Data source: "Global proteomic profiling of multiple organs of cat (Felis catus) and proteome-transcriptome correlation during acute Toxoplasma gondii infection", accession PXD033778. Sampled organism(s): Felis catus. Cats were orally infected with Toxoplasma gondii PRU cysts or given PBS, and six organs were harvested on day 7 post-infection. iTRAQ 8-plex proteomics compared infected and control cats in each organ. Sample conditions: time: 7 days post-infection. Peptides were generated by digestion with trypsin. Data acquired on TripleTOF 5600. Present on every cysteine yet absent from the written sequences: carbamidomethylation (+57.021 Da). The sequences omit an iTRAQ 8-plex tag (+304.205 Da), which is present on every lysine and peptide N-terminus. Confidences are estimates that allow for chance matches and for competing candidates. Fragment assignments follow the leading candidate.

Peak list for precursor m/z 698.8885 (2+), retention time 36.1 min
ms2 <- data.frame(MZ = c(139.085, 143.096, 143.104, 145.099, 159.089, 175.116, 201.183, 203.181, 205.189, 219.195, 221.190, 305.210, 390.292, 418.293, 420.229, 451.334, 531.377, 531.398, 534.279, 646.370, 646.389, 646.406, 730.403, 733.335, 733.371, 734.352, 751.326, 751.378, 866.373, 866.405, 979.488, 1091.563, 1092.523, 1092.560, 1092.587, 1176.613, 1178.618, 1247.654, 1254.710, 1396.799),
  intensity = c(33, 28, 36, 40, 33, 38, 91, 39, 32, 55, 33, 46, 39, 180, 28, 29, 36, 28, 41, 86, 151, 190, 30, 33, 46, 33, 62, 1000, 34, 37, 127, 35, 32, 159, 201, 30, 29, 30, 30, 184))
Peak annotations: {"175.116": "y1", "305.210": "tag ion", "418.293": "b1", "531.377": "b2", "646.406": "b3", "733.371": "y7-H2O", "734.352": "y7-NH3", "751.378": "y7", "866.405": "y8", "979.488": "y9"}
Ranking: {"LLDPSSFTGR": "highly likely, 90%"}
PTMs: only the fixed ones
Molecular formula: C55[13C]7H101N16[15N]O19
Precursor mass error: -2.9 ppm
Explained intensity: 50%
Source protein: Adenylosuccinate lyase (ADSL, A0ABI8ADP7)
Observed mass: 1395.762 Da
Order not fixed by the main ion series: P4-G9